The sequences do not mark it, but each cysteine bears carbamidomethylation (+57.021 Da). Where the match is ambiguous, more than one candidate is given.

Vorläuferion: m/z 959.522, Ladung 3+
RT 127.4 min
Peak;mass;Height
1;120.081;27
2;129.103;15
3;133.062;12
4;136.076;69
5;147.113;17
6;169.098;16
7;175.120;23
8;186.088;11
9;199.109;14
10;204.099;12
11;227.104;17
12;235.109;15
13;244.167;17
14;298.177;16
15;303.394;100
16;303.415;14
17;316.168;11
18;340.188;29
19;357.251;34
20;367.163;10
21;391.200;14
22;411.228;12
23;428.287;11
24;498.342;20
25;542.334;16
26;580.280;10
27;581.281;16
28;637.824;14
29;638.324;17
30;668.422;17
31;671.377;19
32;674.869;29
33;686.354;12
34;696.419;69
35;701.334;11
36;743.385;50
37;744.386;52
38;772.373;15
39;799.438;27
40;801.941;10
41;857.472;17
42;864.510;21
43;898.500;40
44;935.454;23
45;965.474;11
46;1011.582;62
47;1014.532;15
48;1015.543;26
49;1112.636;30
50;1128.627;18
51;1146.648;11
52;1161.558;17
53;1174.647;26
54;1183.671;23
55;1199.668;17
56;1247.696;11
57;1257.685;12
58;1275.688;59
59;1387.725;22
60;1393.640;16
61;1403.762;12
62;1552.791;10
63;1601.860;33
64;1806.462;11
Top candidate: IRAGGAGIPAFYTPTGYATLVQEGGAPIK (secure)
PTMs: none
Chemical formula: C132H206N34O38
Theoretical neutral mass: 2875.5232 Da
Backbone bonds with an ion: 15 of 28
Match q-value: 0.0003
Observed mass: 2875.544 Da
Order not shown by the fragments: I1-I8, P9-A10, P14-T15, G16-Y17, T19-L20, P27-I28
Annotated peaks: 120.081 -> immonium F, 129.103 -> y1-H2O, 136.076 -> immonium Y, 147.113 -> y1, 169.098 -> int(PA), 186.088 -> int(AGG), 199.109 -> int(TP), 235.109 -> int(YA), 316.168 -> int(PAF), 357.251 -> y3, 428.287 -> y4, 542.334 -> y6, 580.280 -> int(PAFYT), 668.422 -> a8, 671.377 -> y7, 696.419 -> b8, 744.386 -> y15-NH3 2+, 799.438 -> y8, 864.510 -> b10, 898.500 -> y9, 1011.582 -> b11, 1112.636 -> y11, 1146.648 -> a12, 1174.647 -> b12, 1183.671 -> y12, 1247.696 -> a13, 1257.685 -> b13-H2O, 1275.688 -> b13, 1403.762 -> y14, 1601.860 -> y16

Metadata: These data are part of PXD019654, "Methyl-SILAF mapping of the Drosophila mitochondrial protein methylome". The sample comes from Drosophila melanogaster. Digest: trypsin. Ions fragmented via HCD.